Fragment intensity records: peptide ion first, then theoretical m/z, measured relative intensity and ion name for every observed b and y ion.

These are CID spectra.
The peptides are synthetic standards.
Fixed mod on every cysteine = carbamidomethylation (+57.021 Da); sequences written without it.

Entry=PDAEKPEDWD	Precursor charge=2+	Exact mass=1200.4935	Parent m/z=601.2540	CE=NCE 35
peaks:
213.0870  10.00 b2
284.1241  7.00 b3
320.1241  9.00 y2
384.1821  2.00 b7 2+
395.1743  5.00 y6 2+
413.1667  23.00 b4
435.1510  5.00 y3
441.6956  5.00 b8 2+
459.6956  2.00 y7 2+
495.2142  2.00 y8 2+
534.7353  100.00 b9 2+
541.2617  20.00 b5
552.7277  5.00 y9 2+
564.1936  4.00 y4
638.3144  4.00 b6
661.2464  33.01 y5
767.3570  12.00 b7
789.3414  21.00 y6
882.3840  32.01 b8
918.3840  8.00 y7
989.4211  27.00 y8
1068.4633  4.00 b9
1104.4480  12.00 y9

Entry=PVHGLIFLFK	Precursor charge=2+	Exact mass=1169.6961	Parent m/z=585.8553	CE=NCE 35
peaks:
197.1284  1.00 b2
294.1812  2.00 y2
334.1874  6.00 b3
391.2088  1.00 b4
407.2653  2.00 y3
439.2683  1.00 b8 2+
487.7947  100.00 y8 2+
504.2929  4.00 b5
512.8026  3.00 b9 2+
537.3289  7.00 y9 2+
554.3337  7.00 y4
617.3770  4.00 b6
667.4178  5.00 y5
764.4454  4.00 b7
780.5018  4.00 y6
837.5233  22.00 y7
877.5294  4.00 b8
974.5822  11.00 y8
1024.5979  4.00 b9

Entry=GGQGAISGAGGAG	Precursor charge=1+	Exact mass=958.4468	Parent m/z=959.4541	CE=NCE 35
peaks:
476.2100  28.00 y7
484.2514  5.00 b6
571.2834  12.00 b7
589.2940  15.00 y8
628.3049  4.00 b8
660.3311  4.00 y9
699.3420  33.01 b9
717.3526  8.00 y10
756.3635  23.00 b10
813.3849  23.00 b11
845.4112  6.00 y11
884.4221  100.00 b12
902.4326  1.00 y12

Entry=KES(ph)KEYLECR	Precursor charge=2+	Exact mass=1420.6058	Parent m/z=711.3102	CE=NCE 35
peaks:
258.1448  22.00 b2
335.1496  100.00 y2
425.1432  4.00 b3
464.1922  39.99 y3
499.2422  9.00 y7 2+
544.2390  2.00 b8 2+
553.2382  29.00 b4
577.2762  37.01 y4
582.7414  6.00 y8 2+
624.2543  2.00 b9 2+
647.2627  15.00 y9 2+
682.2808  11.00 b5
740.3396  74.02 y5
845.3441  8.00 b6
869.3822  62.99 y6
958.4282  11.00 b7
997.4772  68.99 y7
1087.4707  37.01 b8
1164.4755  32.01 y8
1247.5013  4.00 b9
1293.5181  4.00 y9

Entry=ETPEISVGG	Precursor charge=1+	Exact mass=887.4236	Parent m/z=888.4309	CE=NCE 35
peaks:
328.1503  1.52 b3
432.2453  7.57 y5
457.1929  4.54 b4
570.2770  33.33 b5
657.3090  19.70 b6
658.3406  95.46 y7
756.3774  100.00 b7
813.3989  40.92 b8

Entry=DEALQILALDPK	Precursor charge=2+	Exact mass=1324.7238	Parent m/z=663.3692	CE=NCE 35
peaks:
244.1656  41.99 y2
245.0768  16.00 b2
316.1139  18.01 b3
359.1925  50.98 y3
385.2445  4.00 y7 2+
429.1980  12.00 b4
449.2738  3.00 y8 2+
472.2766  14.00 y4
505.8159  5.00 y9 2+
541.3344  6.00 y10 2+
543.3137  43.99 y5
557.2566  100.00 b5
605.8557  17.00 y11 2+
656.3978  15.00 y6
670.3406  4.00 b6
769.4818  24.00 y7
783.4247  24.00 b7
854.4618  24.00 b8
897.5404  31.01 y8
967.5459  66.02 b9
1010.6245  8.00 y9
1081.6616  11.00 y10
1082.5729  22.00 b10
1179.6256  3.00 b11